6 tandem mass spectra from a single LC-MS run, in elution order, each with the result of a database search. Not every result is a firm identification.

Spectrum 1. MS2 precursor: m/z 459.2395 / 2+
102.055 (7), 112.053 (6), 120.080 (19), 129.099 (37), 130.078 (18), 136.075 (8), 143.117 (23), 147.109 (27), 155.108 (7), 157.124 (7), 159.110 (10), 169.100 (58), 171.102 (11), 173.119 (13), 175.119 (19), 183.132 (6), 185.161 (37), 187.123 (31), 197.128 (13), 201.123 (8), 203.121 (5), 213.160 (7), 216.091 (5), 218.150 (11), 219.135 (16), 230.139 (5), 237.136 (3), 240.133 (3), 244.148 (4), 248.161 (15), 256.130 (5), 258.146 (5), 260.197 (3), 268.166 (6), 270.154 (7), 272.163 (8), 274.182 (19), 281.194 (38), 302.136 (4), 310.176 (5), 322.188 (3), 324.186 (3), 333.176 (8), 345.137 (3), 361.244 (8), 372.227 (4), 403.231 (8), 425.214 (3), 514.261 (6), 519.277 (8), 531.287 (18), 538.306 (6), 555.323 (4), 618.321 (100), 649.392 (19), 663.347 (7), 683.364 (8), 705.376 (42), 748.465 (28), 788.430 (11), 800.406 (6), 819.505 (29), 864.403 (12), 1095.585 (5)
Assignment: (ac)-SGLSQEVR - 90%
PTMs: acetylation on the N-terminus
Calculated monoisotopic mass: 916.4614 Da
Precursor error: +3.3 ppm
Explained intensity: 23%
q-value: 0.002
Measured neutral mass: 916.464 Da
Ions assigned:
  102.055 a1+
  175.119 y1+
  240.133 internal GLS-H2O
  258.146 internal GLS
  272.163 a3+
  274.182 y2+
  403.231 y3+
  514.261 y4-NH3+
  531.287 y4+
  618.321 y5+
  788.430 y7+

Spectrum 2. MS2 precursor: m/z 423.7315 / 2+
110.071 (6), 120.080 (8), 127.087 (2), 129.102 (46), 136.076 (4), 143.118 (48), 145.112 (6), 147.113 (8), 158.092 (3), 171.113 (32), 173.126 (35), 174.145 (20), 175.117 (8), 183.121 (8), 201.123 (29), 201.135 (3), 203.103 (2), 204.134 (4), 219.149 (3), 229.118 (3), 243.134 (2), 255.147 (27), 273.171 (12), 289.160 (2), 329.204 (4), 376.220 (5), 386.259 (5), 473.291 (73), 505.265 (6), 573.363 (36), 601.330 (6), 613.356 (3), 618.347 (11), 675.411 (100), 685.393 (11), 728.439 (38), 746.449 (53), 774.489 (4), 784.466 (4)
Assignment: DLLETAGK - 85%; else other - 15%
PTMs: none
Calculated monoisotopic mass: 845.4494 Da
Precursor error: -1.2 ppm
Explained intensity: 16%
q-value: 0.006
Measured neutral mass: 845.448 Da
Ions assigned:
  129.102 y1-H2O+
  147.113 y1+
  201.123 a2+
  204.134 y2+
  229.118 b2+
  376.220 y4+
  505.265 y5+
  618.347 y6+

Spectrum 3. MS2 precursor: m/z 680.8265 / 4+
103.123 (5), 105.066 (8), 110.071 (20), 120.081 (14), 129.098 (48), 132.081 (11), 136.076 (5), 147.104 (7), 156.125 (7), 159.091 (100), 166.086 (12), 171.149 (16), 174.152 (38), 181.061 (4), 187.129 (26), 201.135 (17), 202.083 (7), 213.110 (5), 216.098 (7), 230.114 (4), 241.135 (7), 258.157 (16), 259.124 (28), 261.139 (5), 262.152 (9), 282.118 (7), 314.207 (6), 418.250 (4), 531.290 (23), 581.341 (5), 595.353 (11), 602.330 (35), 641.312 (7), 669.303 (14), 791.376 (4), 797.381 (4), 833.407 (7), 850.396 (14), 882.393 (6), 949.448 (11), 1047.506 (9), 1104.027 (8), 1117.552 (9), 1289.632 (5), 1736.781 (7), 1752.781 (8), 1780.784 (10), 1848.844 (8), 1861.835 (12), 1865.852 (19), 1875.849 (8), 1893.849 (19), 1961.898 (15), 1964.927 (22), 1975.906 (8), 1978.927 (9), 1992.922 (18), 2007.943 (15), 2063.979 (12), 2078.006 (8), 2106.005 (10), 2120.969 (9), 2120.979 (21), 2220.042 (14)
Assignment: unidentified
Measured neutral mass: 2719.277 Da

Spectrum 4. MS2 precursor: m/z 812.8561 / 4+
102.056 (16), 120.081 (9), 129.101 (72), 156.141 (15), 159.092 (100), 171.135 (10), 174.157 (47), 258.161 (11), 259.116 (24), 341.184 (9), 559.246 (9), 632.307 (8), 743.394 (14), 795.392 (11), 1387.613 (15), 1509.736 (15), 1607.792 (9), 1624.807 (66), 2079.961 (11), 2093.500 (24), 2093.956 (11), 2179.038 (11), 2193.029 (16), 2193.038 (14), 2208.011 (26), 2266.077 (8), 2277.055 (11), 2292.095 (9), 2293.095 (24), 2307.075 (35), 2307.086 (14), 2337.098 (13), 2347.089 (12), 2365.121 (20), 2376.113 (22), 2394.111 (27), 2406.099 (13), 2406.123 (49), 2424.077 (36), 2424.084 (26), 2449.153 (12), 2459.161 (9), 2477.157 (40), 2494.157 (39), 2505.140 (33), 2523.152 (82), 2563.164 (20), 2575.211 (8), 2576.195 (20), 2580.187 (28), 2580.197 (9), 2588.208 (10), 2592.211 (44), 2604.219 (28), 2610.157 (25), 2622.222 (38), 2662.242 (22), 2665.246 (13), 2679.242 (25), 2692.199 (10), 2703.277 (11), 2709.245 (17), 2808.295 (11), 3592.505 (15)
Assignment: no peptide assigned
Measured neutral mass: 3247.395 Da

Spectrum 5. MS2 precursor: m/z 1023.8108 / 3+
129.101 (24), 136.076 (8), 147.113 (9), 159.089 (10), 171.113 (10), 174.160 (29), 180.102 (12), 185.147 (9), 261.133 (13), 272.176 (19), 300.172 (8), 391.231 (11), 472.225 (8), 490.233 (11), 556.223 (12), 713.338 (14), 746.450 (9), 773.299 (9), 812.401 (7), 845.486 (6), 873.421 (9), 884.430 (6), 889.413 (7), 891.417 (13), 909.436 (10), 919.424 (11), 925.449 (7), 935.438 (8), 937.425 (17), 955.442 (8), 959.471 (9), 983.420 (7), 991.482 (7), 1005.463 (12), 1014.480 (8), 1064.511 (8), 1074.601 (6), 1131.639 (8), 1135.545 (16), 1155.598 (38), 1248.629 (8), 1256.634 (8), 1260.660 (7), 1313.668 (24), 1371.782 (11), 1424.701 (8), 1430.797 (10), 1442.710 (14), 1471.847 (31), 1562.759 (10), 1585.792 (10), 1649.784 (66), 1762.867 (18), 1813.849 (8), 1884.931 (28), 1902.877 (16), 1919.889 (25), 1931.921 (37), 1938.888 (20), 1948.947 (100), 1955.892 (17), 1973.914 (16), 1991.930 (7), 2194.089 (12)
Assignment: unassigned
Measured neutral mass: 3068.411 Da

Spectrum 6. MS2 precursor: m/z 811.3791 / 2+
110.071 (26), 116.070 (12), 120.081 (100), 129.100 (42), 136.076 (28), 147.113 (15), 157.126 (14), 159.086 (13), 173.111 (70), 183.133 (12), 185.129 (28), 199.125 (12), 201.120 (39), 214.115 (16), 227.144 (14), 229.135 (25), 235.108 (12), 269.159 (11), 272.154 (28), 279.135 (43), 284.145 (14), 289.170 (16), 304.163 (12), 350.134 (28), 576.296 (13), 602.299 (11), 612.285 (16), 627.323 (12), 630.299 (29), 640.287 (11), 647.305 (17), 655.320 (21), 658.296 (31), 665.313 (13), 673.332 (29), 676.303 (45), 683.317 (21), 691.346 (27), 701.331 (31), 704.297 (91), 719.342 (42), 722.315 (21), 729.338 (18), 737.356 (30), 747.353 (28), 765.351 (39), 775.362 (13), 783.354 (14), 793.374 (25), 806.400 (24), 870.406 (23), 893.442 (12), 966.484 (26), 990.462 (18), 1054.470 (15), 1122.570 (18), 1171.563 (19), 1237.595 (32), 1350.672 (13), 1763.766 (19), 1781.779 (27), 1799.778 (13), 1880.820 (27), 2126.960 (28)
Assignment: not identified
Measured neutral mass: 1620.744 Da

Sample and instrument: Cleaved with trypsin.